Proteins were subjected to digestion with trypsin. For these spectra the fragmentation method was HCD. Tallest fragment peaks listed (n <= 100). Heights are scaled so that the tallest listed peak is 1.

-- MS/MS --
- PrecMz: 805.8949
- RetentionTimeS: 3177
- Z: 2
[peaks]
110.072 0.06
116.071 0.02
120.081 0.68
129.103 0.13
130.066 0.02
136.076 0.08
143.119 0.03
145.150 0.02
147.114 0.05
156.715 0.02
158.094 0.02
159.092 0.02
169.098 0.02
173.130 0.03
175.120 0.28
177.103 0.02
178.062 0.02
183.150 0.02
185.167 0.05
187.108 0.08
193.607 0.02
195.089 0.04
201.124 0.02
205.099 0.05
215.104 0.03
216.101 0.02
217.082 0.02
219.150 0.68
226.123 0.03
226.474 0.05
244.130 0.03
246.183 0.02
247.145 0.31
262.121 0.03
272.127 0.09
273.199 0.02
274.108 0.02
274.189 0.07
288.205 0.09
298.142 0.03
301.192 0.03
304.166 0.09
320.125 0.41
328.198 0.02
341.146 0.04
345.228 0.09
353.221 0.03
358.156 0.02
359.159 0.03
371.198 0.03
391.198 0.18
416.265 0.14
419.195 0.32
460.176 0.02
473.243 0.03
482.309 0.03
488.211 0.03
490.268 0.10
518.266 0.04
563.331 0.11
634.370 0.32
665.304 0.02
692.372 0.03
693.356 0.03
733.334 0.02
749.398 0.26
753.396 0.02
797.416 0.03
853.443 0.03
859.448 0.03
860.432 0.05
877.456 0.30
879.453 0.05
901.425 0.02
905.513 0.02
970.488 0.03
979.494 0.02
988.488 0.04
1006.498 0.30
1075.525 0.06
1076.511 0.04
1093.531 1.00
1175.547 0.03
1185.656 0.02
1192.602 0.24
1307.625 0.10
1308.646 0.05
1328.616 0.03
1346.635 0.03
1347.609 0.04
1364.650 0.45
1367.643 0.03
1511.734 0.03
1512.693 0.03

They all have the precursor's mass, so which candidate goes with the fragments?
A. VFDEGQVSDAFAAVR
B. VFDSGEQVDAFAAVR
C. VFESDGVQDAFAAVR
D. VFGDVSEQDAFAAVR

Answer: D

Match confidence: very high, 99%
Labelled peaks: 175.120: y1 | 274.189: y2 | 345.228: y3 | 416.265: y4 | 563.331: y5 | 634.370: y6 | 749.398: y7 | 877.456: y8 | 1006.498: y9 | 1093.531: y10 | 1192.602: y11 | 1307.625: y12 | 1364.650: y13 | 1511.734: y14 | 247.145: b2 | 304.166: b3 | 419.195: b4 | 518.266: b5 | 158.094: y1-NH3 | 328.198: y3-NH3 | 859.448: y8-H2O | 860.432: y8-NH3 | 988.488: y9-H2O | 1075.525: y10-H2O | 1076.511: y10-NH3 | 1346.635: y13-H2O | 219.150: a2 | 391.198: a4 | 490.268: a5 | 169.098: internal-VS-H2O | 177.103: internal-FG-CO | 187.108: internal-VS | 205.099: internal-FG | 215.104: internal-DV | 217.082: internal-SE | 272.127: internal-GDV | 320.125: internal-FGD | 359.159: internal-GDVS | 120.081: F immonium